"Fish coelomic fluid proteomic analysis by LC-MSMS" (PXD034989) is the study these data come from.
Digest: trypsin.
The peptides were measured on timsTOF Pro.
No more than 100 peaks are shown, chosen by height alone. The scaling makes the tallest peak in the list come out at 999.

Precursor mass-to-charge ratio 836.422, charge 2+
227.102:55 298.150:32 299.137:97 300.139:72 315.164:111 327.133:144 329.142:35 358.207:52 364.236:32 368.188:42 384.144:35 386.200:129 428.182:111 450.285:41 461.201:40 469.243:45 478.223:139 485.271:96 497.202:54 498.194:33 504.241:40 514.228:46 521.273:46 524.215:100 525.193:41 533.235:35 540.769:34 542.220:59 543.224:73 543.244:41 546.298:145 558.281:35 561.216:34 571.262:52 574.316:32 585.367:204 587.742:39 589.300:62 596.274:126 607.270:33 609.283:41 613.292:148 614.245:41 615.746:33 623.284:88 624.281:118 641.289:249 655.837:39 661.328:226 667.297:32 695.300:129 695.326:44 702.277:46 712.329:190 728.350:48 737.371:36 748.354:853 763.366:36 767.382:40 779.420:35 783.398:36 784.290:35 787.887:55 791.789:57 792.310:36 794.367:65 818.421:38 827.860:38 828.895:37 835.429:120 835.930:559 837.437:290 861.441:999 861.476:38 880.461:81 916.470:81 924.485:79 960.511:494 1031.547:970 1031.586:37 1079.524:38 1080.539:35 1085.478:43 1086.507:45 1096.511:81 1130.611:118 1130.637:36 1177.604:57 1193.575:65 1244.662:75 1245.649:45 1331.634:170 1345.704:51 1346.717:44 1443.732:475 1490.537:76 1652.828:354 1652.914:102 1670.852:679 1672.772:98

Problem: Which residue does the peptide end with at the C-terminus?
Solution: Residue: arginine (R).

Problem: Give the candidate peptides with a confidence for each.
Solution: YYTNVAVISDNGISR [99%]

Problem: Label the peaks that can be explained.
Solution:
m/z 299.14: a2
m/z 315.16: int TNV
m/z 327.13: b2
m/z 358.21: y3-17
m/z 386.20: int TNVA
m/z 428.18: b3
m/z 514.23: a4
m/z 524.22: b4-18
m/z 525.19: b4-17
m/z 542.22: b4
m/z 546.30: y5
m/z 623.28: b5-18
m/z 641.29: b5
m/z 661.33: y6
m/z 695.30: b6-17
m/z 712.33: b6
m/z 748.35: y7
m/z 794.37: b7-17
m/z 861.44: y8
m/z 924.49: b8
m/z 960.51: y9
m/z 1031.55: y10
m/z 1130.61: y11
m/z 1244.66: y12
m/z 1345.70: y13
m/z 1346.72: y13 isotope